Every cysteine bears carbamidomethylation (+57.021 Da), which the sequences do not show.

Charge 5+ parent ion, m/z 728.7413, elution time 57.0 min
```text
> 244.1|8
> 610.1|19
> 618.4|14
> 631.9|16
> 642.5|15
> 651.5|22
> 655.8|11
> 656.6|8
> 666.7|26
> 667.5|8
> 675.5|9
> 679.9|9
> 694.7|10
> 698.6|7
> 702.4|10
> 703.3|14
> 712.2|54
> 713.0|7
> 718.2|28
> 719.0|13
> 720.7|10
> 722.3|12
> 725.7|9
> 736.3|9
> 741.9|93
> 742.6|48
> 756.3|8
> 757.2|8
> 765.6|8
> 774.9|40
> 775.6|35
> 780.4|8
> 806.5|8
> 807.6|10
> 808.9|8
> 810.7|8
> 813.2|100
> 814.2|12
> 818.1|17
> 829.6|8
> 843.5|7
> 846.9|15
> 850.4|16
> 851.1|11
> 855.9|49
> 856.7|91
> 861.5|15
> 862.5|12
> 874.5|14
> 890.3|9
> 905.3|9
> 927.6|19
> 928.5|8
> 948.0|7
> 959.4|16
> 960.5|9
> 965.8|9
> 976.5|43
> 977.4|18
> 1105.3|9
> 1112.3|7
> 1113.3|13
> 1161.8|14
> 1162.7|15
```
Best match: DPEQAKEEPGHIPTQHVEEAVNEVDNENTQQK
Estimated confidence: 99%
Molecular formula: C151H235N45O60; Calculated mass: 3638.6721 Da; Matched intensity: 46%; Bonds covered: 13 of 31; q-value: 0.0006; From protein: Isoform 3 of Ligand-dependent corepressor (LCOR, Q96JN0-3); Location: 971-1002; Protein's organism: Homo sapiens; Neutral mass: 3638.670 Da
What each peak is: 610.1 is b11++, 618.4 is y5, 666.7 is b12++, 718.2 is b19+++, 741.9 is b20+++, 765.6 is b14++, 774.9 is b21+++, 780.4 is b7-H2O, 813.2 is b22+++, 829.6 is b15++, 843.5 is y7-H2O, 855.9 is b23+++, 861.5 is y7, 905.3 is y24+++, 927.6 is b8, 928.5 is b8 iso1, 959.4 is y8-NH3 or b26-H2O+++, 976.5 is y8, 977.4 is y8 iso1, 1112.3 is b20++, 1161.8 is b21++

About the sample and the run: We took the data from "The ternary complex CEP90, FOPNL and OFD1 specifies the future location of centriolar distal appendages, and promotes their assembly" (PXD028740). Organism(s): Homo sapiens. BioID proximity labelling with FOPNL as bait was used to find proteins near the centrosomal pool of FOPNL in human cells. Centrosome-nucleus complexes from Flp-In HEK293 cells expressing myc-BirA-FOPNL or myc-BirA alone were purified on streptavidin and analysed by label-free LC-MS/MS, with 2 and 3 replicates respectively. The sample: strain: HEK293 Flp-In T-REx; material: centrosome-nucleus complexes; extract: streptavidin pull-down (BioID). Digestion was done with trypsin. How were the spectra acquired? On Orbitrap Fusion, using CID. Fragment m/z values are accurate only to about 0.5.